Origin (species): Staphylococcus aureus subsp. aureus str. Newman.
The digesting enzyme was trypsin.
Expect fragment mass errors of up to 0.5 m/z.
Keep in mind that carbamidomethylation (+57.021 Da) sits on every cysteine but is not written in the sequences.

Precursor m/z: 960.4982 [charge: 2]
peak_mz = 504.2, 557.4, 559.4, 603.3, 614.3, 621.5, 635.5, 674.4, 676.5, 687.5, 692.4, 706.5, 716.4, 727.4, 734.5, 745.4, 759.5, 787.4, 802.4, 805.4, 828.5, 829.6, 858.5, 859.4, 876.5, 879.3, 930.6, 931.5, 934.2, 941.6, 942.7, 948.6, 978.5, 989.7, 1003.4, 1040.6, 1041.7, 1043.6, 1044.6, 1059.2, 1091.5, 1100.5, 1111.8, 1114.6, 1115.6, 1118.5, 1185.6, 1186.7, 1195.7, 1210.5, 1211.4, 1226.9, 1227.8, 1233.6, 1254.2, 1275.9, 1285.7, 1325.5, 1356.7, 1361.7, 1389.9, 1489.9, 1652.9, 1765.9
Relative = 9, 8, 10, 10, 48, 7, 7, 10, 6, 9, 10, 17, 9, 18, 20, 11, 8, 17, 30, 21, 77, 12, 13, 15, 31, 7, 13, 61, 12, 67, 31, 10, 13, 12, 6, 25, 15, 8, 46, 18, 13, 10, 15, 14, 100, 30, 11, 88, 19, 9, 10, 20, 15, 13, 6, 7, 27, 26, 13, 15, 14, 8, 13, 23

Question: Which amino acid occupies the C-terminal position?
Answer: Lysine, written K.

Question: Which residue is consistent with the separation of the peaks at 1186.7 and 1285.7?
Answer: A difference of 99.0 is observed; it matches valine (V), residue mass 99.1.

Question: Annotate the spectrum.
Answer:
* 559.4 = y4+
* 687.5 = y5+
* 802.4 = y6+
* 931.5 = y7+
* 1044.6 = y8+
* 1115.6 = y9+
* 1186.7 = y10+
* 1285.7 = y11+
* 1356.7 = y12+
* 635.5 = b6+
* 734.5 = b7+
* 805.4 = b8+
* 876.5 = b9+
* 989.7 = b10+
* 1118.5 = b11+
* 1233.6 = b12+
* 1361.7 = b13+
* 1489.9 = b14+
* 1652.9 = b15+
* 1765.9 = b16+
* 716.4 = b7-H2O+
* 787.4 = b8-H2O+
* 858.5 = b9-H2O+
* 706.5 = a7+

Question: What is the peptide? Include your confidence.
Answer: ISEYAAVAALEDQQYLK[Label:13C(6)15N(2)] [near certain, 99%]

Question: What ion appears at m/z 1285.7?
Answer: Peak at m/z 1285.7, assigned y11+: the last 11 residues (VAALEDQQYLK), charge 1+.

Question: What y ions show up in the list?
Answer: y4, y5, y6, y7, y8, y9, y10, y11 and y12.